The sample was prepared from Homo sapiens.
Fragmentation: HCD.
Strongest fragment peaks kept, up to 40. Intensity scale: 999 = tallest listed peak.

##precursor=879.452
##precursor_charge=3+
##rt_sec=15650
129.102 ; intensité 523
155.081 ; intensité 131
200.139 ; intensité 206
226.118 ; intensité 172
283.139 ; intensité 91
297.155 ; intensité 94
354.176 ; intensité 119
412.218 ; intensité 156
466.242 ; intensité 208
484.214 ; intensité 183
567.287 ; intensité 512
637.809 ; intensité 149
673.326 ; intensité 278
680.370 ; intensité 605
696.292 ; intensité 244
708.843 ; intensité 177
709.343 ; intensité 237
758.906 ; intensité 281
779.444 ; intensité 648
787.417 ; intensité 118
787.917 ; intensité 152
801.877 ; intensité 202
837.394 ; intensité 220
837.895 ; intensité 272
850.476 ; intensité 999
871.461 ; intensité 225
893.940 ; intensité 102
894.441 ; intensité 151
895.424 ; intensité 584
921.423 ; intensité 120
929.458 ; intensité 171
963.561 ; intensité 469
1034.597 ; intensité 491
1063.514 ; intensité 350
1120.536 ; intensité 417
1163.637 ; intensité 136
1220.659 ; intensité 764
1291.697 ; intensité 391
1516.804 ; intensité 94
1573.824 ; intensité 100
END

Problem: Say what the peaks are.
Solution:
155.081,PG internal
200.139,b2
226.118,QP internal
283.139,GQP internal
297.155,QPA internal
354.176,GQPA internal
412.218,b4
466.242,y4
484.214,PGSGGQ internal
567.287,y5
637.809,b15++
673.326,b16++
680.370,y6
708.843,b17++
709.343,b17++ isotope
758.906,y16++
779.444,y7
787.417,y17++
787.917,y17++ isotope
801.877,b19++
837.394,b20++
837.895,b20++ isotope
850.476,y8
871.461,y19++
893.940,b21++
894.441,b21++ isotope
895.424,b10
929.458,b22++
963.561,y9
1034.597,y10
1063.514,b12
1120.536,b13
1163.637,y11
1220.659,y12
1291.697,y13
1516.804,y16
1573.824,y17

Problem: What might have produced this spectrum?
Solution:
1. AKPDPGSGGQPAGPGAAGEALAVLTSFGR | confident